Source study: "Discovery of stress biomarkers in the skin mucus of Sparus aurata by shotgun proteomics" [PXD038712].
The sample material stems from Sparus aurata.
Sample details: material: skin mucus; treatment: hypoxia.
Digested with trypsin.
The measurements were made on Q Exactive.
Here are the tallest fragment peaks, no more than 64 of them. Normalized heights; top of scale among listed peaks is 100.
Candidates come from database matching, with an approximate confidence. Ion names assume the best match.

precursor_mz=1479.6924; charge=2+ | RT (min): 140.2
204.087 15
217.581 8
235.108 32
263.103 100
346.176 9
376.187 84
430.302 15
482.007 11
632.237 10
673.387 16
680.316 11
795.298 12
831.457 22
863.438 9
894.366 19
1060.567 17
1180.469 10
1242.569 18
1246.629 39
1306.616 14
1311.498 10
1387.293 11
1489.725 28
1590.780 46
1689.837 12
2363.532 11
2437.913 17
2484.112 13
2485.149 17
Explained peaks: a2 at 235.108; b2 at 263.103; b3 at 376.187; y4 at 430.302; internal PSGTEC(cam) at 632.237; y7 at 673.387; y9 at 831.457; y11 at 1060.567; y24(2+) at 1242.569; y13 at 1246.629; y15 at 1489.725; y16 at 1590.780; y17 at 1689.837; y24 at 2484.112
Sequence: DFIVPSGTEC(cam)YVTGWGETQGTGGEGILK
Estimated confidence: 0.90
Runners-up: none in contention
Modified residues: carbamidomethylation on C10
Matched intensity: 71%
Cleavages seen: 11 of 27
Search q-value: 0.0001
Source protein: Plasminogen (PLG, A0A671V3J7)
Species: Sparus aurata
Neutral mass: 2957.370 Da